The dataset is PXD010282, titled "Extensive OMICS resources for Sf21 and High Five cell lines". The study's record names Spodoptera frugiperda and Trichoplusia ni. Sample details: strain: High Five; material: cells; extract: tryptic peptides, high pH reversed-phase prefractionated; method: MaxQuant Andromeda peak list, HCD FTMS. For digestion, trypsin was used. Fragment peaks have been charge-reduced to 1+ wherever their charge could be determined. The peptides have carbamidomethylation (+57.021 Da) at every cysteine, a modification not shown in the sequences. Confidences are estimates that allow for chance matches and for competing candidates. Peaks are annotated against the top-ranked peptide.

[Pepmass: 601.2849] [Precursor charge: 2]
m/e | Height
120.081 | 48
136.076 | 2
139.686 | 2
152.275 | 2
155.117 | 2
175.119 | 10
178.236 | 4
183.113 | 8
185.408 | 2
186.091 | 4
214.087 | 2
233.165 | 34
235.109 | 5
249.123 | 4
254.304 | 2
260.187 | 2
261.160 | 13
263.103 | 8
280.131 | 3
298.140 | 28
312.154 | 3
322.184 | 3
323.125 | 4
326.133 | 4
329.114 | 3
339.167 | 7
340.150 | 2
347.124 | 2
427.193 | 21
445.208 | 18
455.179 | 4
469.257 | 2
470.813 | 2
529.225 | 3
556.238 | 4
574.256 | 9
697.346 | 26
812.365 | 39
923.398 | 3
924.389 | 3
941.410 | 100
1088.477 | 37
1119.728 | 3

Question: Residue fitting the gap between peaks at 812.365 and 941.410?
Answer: gap=129.045; residue=glutamate (E); residue mass=129.043

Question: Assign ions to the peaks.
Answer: 175.119 y1 +R | 322.184 y2 +F | 469.257 y3 +F | 697.346 y5 +NN | 812.365 y6 +D | 941.410 y7 +E | 1088.477 y8 +F | 261.160 b2 +LF | 923.398 y7-H2O | 924.389 y7-NH3 | 233.165 a2 | 120.081 imm(F)

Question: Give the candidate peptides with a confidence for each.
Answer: LFEDNNFFR
Probability correct: 99%
Alternative assignments: -